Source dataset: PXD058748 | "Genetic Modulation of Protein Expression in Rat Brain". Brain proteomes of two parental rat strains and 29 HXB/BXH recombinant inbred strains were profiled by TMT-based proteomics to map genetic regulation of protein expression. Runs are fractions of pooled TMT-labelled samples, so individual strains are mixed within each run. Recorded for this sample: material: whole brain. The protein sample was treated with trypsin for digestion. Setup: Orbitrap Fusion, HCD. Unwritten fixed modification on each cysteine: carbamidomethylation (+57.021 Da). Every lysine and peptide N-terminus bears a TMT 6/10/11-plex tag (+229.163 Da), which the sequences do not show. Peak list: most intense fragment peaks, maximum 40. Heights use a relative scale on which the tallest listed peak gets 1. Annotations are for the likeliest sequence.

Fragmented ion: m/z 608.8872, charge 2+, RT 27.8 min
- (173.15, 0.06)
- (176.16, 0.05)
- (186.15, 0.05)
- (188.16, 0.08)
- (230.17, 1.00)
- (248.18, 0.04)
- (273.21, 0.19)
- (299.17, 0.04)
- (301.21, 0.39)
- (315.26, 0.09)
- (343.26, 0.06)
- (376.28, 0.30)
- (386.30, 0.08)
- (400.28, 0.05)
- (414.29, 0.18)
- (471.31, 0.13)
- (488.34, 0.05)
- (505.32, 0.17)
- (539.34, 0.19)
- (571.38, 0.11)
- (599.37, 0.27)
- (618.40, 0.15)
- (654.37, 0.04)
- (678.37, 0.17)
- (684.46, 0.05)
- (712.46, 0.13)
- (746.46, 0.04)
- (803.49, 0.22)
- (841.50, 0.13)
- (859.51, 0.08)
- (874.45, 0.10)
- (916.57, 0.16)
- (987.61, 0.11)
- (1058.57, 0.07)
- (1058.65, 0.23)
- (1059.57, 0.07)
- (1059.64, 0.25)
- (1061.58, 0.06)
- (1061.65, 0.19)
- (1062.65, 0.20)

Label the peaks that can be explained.
376.28 (y1), 505.32 (y2), 618.40 (y3), 746.46 (y4), 803.49 (y5), 916.57 (y6), 301.21 (b1), 414.29 (b2), 471.31 (b3), 599.37 (b4), 712.46 (b5), 841.50 (b6), 273.21 (a1), 386.30 (a2), 571.38 (a4), 684.46 (a5), 299.17 (int(LGQ)), 230.17 (tag ion)

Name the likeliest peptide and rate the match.
ALGQLEK (very high)